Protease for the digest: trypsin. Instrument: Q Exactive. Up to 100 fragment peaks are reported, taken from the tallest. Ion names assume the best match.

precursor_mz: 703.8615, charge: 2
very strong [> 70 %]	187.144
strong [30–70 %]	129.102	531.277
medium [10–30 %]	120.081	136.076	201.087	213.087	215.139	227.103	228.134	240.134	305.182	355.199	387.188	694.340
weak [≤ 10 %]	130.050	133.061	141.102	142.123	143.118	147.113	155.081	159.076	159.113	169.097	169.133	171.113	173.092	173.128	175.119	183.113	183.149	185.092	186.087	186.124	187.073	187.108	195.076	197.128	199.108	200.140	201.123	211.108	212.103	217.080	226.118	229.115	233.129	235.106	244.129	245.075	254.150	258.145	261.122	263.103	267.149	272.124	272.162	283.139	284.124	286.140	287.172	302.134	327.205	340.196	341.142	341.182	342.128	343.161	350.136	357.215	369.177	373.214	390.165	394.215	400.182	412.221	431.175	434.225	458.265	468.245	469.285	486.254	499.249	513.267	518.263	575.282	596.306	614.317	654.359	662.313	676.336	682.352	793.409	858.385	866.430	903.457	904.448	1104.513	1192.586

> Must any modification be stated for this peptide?
None.

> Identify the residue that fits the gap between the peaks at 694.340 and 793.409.
The match is valine (V): gap 99.069, residue mass 99.068.

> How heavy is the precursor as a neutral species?
1405.708 Da, where the mass equals 2 times (m/z − 1.00728).

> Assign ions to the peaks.
imm(Y) (136.076); internal-LG-CO (143.118); y2-H2O (159.076); internal-LG (171.113); internal-KG (186.124); a2 (187.144); b2-H2O (197.128); internal-PE-CO (199.108); internal-VQ-CO (200.140); b2 (215.139); internal-PE (227.103); internal-VQ (228.134); internal-YP-CO (233.129); internal-EK-H2O (240.134); b3-H2O (254.150); internal-EK (258.145); internal-YP (261.122); internal-GDV (272.124); b3 (272.162); internal-LGD (286.140); y3-H2O (287.172); y3 (305.182); internal-VQV (327.205); internal-DVQ (343.161); internal-PEK (355.199); b4-H2O (369.177); b4 (387.188); internal-YPE (390.165); internal-GDVQ (400.182); internal-PEKG (412.221); y4 (434.225); b5-H2O (468.245); b5 (486.254); y5-H2O (513.267); internal-YPEK (518.263); y5 (531.277); b6-H2O (596.306); b6 (614.317); y6-H2O (676.336); y6 (694.340); y7 (793.409); y8-H2O (903.457); y8-NH3 (904.448); y11 (1192.586)

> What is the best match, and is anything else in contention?
TLGDVQVYPEKGT
Estimated probability: 99%
Other contenders: none in contention

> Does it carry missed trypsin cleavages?
1: after K11.